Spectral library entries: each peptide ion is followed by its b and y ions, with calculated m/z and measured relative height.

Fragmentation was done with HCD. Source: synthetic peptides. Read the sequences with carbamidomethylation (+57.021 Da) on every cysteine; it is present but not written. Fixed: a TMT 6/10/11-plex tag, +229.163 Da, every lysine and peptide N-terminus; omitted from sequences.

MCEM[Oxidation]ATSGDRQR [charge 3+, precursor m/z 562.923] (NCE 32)
175.119, 21 y1 | 230.143, 100 y3 2+ | 303.178, 9 y2 |
316.167, 6 y5 2+ | 359.683, 11 y6 2+ | 361.211, 11 b1 |
410.207, 6 y7 2+ | 445.726, 10 y8 2+ | 459.279, 7 y3 |
519.243, 13 y9 2+ | 521.241, 15 b2 | 631.327, 4 y5 |
650.284, 47 b3 | 692.796, 8 b10 2+ | 718.359, 8 y6 |
756.826, 18 b11 2+ | 797.319, 14 b4 | 868.356, 10 b5 |
1228.485, 19 b9

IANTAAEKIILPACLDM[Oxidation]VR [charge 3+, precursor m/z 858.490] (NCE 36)
175.119, 8 y1 | 274.187, 2 y2 | 343.254, 9 b1 |
414.291, 5 b2 | 421.223, 4 y3 | 528.334, 4 b3 |
629.382, 19 b4 | 685.924, 17 b9 2+ | 700.419, 3 b5 |
742.466, 19 b10 2+ | 771.456, 3 b6 | 799.008, 18 b11 2+ |
837.486, 100 y12 2+ | 883.053, 2 b13 2+ | 900.499, 4 b7 |
977.454, 5 y8 | 1077.124, 3 b16 2+ | 1090.538, 2 y9 |
1116.108, 1 y18 2+ | 1203.622, 2 y10 | 1597.009, 1 b11

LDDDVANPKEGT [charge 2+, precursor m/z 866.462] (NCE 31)
343.254, 18 b1 | 458.281, 44 b2 | 573.308, 54 b3 |
663.387, 4 y4 | 688.335, 90 b4 | 713.901, 42 b9 2+ |
760.440, 100 y5 | 778.422, 75 b10 2+ | 787.404, 34 b5 |
806.933, 26 b11 2+ | 858.441, 51 b6 | 874.483, 38 y6 |
945.520, 36 y7 | 972.484, 80 b7 | 1044.589, 49 y8 |
1069.536, 4 b8 | 1159.616, 46 y9 | 1274.643, 29 y10 |
1389.670, 26 y11

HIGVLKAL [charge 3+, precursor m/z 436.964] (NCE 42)
132.102, 6 y1 | 184.118, 6 b1 2+ | 203.139, 3 y2 |
240.660, 5 b2 2+ | 269.171, 21 b3 2+ | 318.705, 3 b4 2+ |
367.229, 100 b1 | 480.313, 14 b2 | 537.335, 51 b3 |
553.876, 2 b6 2+ | 560.397, 19 y3 | 636.403, 14 b4 |
673.481, 9 y4 | 829.571, 1 y6